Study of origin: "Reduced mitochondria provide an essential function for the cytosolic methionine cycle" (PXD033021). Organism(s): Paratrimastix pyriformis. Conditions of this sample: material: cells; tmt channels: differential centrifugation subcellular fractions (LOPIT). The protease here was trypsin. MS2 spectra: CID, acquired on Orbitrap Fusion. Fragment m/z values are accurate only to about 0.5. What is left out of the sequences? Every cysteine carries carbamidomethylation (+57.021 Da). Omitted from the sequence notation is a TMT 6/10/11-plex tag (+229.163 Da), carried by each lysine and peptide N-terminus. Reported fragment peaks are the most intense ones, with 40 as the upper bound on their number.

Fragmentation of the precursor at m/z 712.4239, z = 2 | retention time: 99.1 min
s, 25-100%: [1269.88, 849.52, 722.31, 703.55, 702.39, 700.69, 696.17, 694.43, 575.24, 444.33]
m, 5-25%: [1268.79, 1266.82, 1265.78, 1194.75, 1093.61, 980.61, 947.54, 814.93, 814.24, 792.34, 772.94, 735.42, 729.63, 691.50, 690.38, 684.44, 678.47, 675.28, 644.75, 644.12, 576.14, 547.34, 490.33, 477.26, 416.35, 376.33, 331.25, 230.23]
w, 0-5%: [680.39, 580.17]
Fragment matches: y1 (376.33), y2 (477.26), y4 (702.39), y5 (849.52), y6 (980.61), y7 (1093.61), b1 (331.25), b2 (444.33), b3 (575.24), b4 (722.31), b6 (947.54), y4-H2O (684.44), a2 (416.35), a4 (694.43), a3 or y7^2 (547.34), b3 M+1 (576.14)
Leading candidate: TLMFPQTK
ID confidence: high, 99%
Other possibilities: none found
Modifications: only the fixed ones
Chemical formula: C60[13C]8H112N12[15N]2O16S
Monoisotopic mass: 1422.8311 Da
Precursor mass error: +1.5 ppm
Explained intensity: 55%
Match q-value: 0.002
Species: Paratrimastix pyriformis
Neutral mass: 1422.833 Da
Cleavage: one end was not made by the enzyme
Residues the ladder does not order: P5-Q6